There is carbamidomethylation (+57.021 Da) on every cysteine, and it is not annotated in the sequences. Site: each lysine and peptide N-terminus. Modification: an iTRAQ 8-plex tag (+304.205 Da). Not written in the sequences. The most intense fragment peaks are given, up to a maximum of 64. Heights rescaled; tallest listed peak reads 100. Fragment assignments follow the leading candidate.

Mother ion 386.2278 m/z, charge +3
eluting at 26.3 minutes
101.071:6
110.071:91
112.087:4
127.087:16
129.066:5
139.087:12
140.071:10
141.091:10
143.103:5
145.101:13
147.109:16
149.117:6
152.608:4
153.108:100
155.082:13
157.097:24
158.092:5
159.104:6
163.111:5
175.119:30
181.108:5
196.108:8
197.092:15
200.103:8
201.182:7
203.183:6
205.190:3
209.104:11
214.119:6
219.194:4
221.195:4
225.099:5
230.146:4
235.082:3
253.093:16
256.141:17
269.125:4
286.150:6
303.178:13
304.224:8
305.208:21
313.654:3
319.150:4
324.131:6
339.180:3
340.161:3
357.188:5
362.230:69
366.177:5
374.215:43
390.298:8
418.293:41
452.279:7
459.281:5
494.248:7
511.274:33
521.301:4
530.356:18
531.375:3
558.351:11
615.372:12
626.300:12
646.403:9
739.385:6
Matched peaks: imm Q = 101.071, imm H = 110.071, imm R-NH3 = 112.087, y1-NH3 = 158.092, y1 = 175.119, y4²⁺ = 256.141, y2-NH3 = 286.150, y2 = 303.178, y5²⁺ = 313.654, int DHA = 324.131, y3-NH3 = 357.188, int LDH = 366.177, y3 = 374.215, a1 = 390.298, b1 = 418.293, y4-NH3 = 494.248, y4 = 511.274, y5 = 626.300, b3 = 646.403, y6 = 739.385
Top hit: ILDHAQR
Chance of being right: 99%
PTMs: only the fixed ones; Bonds covered: 6 of 6; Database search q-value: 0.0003

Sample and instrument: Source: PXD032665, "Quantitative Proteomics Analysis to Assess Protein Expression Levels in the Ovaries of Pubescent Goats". Sample origin: Capra hircus. Sample details: strain: Anhui white goat; material: ovary; itraq mix: prepubertal and pubertal ovaries. Peptides were produced with trypsin as the protease. The spectra were recorded on Q Exactive HF.